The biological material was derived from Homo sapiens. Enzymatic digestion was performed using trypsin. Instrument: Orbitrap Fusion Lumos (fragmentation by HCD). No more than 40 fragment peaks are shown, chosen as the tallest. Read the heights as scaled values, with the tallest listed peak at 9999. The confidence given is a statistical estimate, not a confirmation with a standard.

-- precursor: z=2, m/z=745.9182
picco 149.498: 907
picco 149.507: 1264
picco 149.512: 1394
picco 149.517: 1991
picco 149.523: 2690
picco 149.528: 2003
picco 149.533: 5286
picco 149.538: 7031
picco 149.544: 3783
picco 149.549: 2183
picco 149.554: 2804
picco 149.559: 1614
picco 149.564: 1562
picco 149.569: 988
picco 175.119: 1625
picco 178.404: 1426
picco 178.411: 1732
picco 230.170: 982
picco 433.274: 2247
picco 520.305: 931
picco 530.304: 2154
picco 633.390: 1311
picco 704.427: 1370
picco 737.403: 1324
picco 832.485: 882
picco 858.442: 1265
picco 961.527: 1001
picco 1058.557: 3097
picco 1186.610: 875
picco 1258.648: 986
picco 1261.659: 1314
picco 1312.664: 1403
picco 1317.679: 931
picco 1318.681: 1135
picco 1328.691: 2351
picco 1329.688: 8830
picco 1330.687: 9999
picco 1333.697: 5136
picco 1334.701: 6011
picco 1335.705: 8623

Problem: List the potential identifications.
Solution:
* [TMTpro]-QSLAQENAGLR [0.99]

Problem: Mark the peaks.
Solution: [(175.119, "y1+"), (433.274, "b1+"), (520.305, "b2+"), (530.304, "y5+"), (633.390, "b3+"), (704.427, "b4+"), (737.403, "precursor-NH3++"), (832.485, "b5+"), (858.442, "y8+"), (961.527, "b6+"), (1058.557, "y10+"), (1186.610, "b9-NH3+")]

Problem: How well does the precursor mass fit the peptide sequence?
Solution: The calculated m/z equals 745.9159; accordingly, the error equals +3.0 ppm.

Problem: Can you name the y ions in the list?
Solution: y1, y5, y8 and y10.

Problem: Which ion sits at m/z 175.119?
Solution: m/z 175.119 is due to y1+, that is, the last residue (R), charge 1+.

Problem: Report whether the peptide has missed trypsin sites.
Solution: None.